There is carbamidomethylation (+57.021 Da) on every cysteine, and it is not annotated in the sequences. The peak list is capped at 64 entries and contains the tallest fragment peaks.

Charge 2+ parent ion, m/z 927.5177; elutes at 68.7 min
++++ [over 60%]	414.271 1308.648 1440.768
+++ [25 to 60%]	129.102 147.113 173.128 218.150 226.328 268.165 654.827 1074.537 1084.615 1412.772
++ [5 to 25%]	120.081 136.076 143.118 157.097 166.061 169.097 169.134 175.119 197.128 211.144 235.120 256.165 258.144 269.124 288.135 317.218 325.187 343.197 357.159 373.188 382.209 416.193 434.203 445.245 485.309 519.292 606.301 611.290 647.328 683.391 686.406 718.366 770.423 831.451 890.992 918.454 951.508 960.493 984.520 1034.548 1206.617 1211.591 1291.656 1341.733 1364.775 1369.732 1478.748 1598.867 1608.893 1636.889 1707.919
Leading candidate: GVVSFPIRVEPGMAPVAK
Certainty: high, 99%
Elemental formula: C85H140N22O22S
Theoretical neutral mass: 1853.0233 Da
Share of listed intensity explained: 48%
Cleavages seen: 10 of 17
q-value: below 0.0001
Neutral mass: 1853.021 Da
Order taken from the database: G1-V2, P6-E10, P11-M13
Matched peaks:
m/z 120.081: immonium F
m/z 129.102: a2
m/z 147.113: y1
m/z 157.097: b2
m/z 218.150: y2
m/z 256.165: b3
m/z 268.165: int. APV
m/z 317.218: y3
m/z 325.187: b4-H2O
m/z 343.197: b4
m/z 357.159: int. PGMA
m/z 414.271: y4
m/z 445.245: int. SFPI
m/z 485.309: y5
m/z 770.423: y8
m/z 1084.615: b10
m/z 1341.733: a13
m/z 1364.775: y13
m/z 1369.732: b13
m/z 1412.772: a14
m/z 1440.768: b14
m/z 1598.867: y15
m/z 1608.893: a16
m/z 1636.889: b16
m/z 1707.919: b17

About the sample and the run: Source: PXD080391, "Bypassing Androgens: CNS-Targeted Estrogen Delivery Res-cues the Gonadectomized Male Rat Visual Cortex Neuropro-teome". Organism: Rattus norvegicus. Experimental condition: strain: Brown Norway; material: visual cortex; treatment: orchiectomy. The protease here was trypsin. Which instrument? Orbitrap Exploris 480.